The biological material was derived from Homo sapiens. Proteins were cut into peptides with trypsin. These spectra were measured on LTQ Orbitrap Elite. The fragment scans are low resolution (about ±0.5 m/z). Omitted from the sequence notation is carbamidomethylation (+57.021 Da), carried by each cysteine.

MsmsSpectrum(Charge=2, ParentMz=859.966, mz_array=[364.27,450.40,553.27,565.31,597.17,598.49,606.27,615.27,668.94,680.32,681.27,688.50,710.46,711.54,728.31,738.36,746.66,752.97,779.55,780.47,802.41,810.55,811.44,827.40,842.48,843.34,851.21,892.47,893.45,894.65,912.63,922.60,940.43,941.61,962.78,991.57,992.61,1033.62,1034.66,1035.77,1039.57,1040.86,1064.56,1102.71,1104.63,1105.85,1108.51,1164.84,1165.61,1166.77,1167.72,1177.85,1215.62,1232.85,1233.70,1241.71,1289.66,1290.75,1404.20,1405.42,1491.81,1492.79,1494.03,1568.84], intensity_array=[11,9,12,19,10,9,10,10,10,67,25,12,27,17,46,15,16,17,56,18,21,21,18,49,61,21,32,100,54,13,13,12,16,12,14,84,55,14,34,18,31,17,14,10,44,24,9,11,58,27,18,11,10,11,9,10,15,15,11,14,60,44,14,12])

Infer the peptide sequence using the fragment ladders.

At charge 2+, a precursor m/z of 859.966 gives a neutral mass of 1717.917 Da.

The y-ion series, read from the C-terminus, with a start of 19.018 (water plus a proton):
y ion 450.40: +431.38 = a stretch that the mass alone does not identify
y ion 565.31: +114.91 = D
y ion 680.32: +115.01 = D
y ion 779.55: +99.23 = V
y ion 892.47: +112.92 = L/I
y ion 991.57: +99.10 = V
y ion 1104.63: +113.06 = L/I
y ion 1232.85: +128.22 = K/Q
y ion 1289.66: +56.81 = G
y ion 1491.81: +202.15 = tentatively A + M, or D + S, or T + T, order unknown
Step from the final y ion to the whole peptide (MH+): 227.11 = tentatively A + R, or K/Q + V, or L/I + N, order unknown

b-ion series, N-terminus onward, starting at 1.007 (a proton):
b ion 615.27: +614.26 = a stretch that the mass alone does not identify
b ion 728.31: +113.04 = L/I
b ion 827.40: +99.09 = V
b ion 940.43: +113.03 = L/I
b ion 1039.57: +99.14 = V
b ion 1568.84: +529.27 = a stretch that the mass alone does not identify
Last b ion to whole peptide (MH+, less water): 132.07 = a stretch that the mass alone does not identify

Between the cleavages of b 1568.84 and y 450.40, by the precursor mass: 299.31 = tentatively L/I + W, order unknown

Putting the steps together: [227.11 Da][202.15 Da]G(K/Q)LVLVDD[299.31 Da][132.07 Da]. This is not a full sequence. L stands for leucine or isoleucine, which have the same mass.

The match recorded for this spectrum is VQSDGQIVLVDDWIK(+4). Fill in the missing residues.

- VQ: calculated 227.127, observed 227.11
- SD: calculated 202.059, observed 202.15
- WI: calculated 299.163, observed 299.31
- K(+4): calculated 132.120, observed 132.07
Whole peptide: calculated 1717.919 Da, measured 1717.917.

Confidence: secure, 99%
Marked peaks: 450.40 -> y3 | 565.31 -> y4 | 597.17 -> b6-H2O | 615.27 -> b6 | 680.32 -> y5 | 681.27 -> y5 M+1 | 728.31 -> b7 | 746.66 -> y13(2+) | 779.55 -> y6 | 780.47 -> y6 M+1 | 810.55 -> y14(2+) | 827.40 -> b8 | 851.21 -> p-H2O(2+) | 892.47 -> y7 | 893.45 -> y7 M+1 | 940.43 -> b9 | 941.61 -> b9 M+1 | 991.57 -> y8 | 992.61 -> y8 M+1 | 1039.57 -> b10 | 1104.63 -> y9 | 1232.85 -> y10 | 1233.70 -> y10 M+1 | 1289.66 -> y11 | 1491.81 -> y13 | 1492.79 -> y13 M+1 | 1568.84 -> b14